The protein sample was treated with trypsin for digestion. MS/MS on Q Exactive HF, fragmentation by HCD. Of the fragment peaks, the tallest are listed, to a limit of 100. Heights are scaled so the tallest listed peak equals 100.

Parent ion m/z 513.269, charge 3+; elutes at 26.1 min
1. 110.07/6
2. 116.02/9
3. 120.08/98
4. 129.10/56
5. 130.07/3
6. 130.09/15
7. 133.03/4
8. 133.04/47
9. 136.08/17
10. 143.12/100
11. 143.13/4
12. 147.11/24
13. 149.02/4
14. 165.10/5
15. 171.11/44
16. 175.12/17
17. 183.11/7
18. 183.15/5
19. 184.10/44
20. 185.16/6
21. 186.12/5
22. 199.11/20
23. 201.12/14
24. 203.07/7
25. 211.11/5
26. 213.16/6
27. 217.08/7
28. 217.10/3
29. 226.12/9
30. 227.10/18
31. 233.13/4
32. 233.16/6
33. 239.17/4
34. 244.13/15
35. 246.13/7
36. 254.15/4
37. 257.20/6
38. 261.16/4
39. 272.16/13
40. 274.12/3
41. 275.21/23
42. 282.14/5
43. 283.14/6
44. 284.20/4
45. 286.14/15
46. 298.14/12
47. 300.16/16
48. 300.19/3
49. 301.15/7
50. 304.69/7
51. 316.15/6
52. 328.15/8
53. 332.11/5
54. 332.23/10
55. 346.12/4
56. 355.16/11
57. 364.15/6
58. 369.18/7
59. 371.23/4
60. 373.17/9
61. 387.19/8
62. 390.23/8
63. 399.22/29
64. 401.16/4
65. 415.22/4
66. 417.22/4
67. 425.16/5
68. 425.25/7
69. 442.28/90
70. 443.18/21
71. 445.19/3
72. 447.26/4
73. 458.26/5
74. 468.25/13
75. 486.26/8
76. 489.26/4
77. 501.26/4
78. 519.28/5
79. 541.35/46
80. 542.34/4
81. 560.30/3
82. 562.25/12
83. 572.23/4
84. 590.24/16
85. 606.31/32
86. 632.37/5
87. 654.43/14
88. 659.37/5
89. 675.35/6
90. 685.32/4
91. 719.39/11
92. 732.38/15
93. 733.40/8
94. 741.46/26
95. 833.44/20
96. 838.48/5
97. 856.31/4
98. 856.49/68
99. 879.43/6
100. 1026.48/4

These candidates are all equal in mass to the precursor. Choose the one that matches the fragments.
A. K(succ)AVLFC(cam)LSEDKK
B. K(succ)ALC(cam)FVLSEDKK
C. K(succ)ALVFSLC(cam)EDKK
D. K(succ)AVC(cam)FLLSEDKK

The peptide is K(succ)AVLFC(cam)LSEDKK (A).

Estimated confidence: very strong
What each peak is: [(120.08, "immonium F"), (129.10, "y1-H2O"), (133.04, "immonium C(cam)"), (606.31, "y5"), (399.22, "b3"), (147.11, "y1"), (275.21, "y2"), (300.16, "b2"), (130.09, "y1-NH3"), (201.12, "a1"), (272.16, "a2"), (719.39, "y6"), (390.23, "y3"), (879.43, "y7"), (257.20, "y2-H2O"), (332.11, "int SED"), (519.28, "y4"), (659.37, "b5"), (282.14, "b2-H2O"), (1026.48, "y8"), (371.23, "a3"), (501.26, "y4-H2O"), (284.20, "int AVL"), (445.19, "int LSED")]
Apparently also in the isolation window: AVDSLVPIGR/2 at m/z 513.80, with b2 171.11, y1 175.12, b3 286.14, b4 373.17, y4 442.28, b5 486.26, y5 541.35, y6 654.43, y7 741.46, y8 856.49